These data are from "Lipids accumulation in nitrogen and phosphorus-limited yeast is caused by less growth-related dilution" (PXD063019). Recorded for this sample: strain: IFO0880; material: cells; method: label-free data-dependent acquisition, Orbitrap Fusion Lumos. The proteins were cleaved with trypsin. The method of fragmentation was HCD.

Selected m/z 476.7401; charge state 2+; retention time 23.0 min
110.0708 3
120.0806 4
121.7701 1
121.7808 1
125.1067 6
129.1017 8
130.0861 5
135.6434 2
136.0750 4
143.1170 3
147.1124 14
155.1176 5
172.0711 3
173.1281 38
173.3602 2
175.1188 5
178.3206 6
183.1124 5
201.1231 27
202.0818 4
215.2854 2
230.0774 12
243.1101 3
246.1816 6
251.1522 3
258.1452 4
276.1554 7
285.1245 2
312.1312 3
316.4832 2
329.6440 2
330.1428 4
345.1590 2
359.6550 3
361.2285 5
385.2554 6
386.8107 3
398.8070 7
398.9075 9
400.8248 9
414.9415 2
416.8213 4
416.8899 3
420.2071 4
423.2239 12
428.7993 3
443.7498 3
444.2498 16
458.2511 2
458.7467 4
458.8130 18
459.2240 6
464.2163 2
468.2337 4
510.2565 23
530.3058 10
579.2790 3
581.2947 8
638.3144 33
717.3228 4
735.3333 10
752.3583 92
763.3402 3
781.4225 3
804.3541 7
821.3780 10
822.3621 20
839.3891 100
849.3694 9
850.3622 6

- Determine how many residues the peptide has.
  The peptide has 9 residues.

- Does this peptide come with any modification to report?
  Negative.

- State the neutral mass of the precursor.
  A neutral mass of 951.466 Da follows from (m/z − 1.00728) × 2.

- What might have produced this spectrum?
  LSNGASFEK
How sure: 99%

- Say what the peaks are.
  839.3891: y8
752.3583: y7
173.1281: a2
638.3144: y6
201.1231: b2
510.2565: y4
822.3621: y8-NH3
147.1124: y1
423.2239: y3
735.3333: y7-NH3
821.3780: y8-H2O
581.2947: y5
129.1017: y1-H2O
276.1554: y2
130.0861: y1-NH3
183.1124: b2-H2O
330.1428: internal SNGA
258.1452: y2-H2O
120.0806: immonium F
202.0818: internal SN
172.0711: internal NG
243.1101: internal NGA

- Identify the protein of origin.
  [RNA-polymerase]-subunit kinase (RHTO0S_04e12090g, A0A061ARY4, Rhodotorula toruloides), residues 243 to 251; number of other genes with the same peptide: 1.

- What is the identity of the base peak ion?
  m/z 839.3891 is y8: the last 8 residues (SNGASFEK), charge 1+.

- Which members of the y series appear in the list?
  y1, y2, y3, y4, y5, y6, y7 and y8.

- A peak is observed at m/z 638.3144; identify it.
  m/z: 638.3144 | Ion: y6 | Description: the last 6 residues (GASFEK), charge 1+